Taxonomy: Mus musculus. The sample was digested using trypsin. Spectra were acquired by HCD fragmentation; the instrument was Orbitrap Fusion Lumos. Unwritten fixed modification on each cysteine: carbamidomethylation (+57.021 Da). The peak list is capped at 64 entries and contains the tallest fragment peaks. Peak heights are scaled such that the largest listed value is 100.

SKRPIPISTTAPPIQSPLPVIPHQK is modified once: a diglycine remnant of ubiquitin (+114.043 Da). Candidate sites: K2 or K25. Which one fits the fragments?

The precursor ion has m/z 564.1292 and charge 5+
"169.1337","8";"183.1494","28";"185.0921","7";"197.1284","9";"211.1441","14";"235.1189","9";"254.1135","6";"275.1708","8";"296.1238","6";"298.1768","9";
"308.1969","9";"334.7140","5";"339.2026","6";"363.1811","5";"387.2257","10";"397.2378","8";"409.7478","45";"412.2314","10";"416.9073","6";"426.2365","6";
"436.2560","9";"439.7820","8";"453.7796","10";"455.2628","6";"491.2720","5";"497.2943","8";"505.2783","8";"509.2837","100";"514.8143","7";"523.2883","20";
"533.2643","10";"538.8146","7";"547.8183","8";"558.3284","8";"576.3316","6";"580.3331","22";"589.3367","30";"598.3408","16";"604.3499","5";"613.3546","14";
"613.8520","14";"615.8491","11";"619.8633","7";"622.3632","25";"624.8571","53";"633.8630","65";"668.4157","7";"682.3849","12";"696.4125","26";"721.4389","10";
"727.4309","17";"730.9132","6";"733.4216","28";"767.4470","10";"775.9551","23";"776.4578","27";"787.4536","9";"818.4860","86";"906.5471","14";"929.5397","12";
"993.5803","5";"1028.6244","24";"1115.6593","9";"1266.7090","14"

The modification is assigned to K2: SK[GG]RPIPISTTAPPIQSPLPVIPHQK. The ions y_4 at 509.2837, b_11^2+ at 633.8630 and y_7 at 818.4860 fit K2 and not K25.

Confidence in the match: 0.99
Labelled peaks:
169.1337: PV-28 internal
183.1494: PI-28 internal
185.0921: SP internal
197.1284: PV internal
211.1441: PI internal
235.1189: PH internal
275.1708: y_2
298.1768: PIS internal
308.1969: PIP internal
339.2026: PIQ internal
397.2378: b_6^2+
409.7478: y_7^2+
412.2314: y_3
426.2365: PIQS internal
436.2560: PPIQ internal
453.7796: b_7^2+
455.2628: b_12^3+
491.2720: y_4-18
497.2943: b_8^2+
509.2837: y_4
514.8143: y_9^2+
523.2883: PPIQS internal
538.8146: b_9-18^2+
547.8183: b_9^2+
558.3284: y_10^2+
589.3367: b_10-18^2+
598.3408: b_10^2+
613.3546: y_11-18^2+
613.8520: y_11-17^2+
622.3632: y_5
624.8571: b_11-18^2+
633.8630: b_11^2+
668.4157: a_5
682.3849: b_12^2+
696.4125: b_5
721.4389: y_6
727.4309: y_13^2+
730.9132: b_13^2+
767.4470: y_14-17^2+
775.9551: y_14^2+
776.4578: y_14^2+ M+1
787.4536: b_14^2+
818.4860: y_7
906.5471: b_7
993.5803: b_8
1028.6244: y_9
1115.6593: y_10
1266.7090: b_11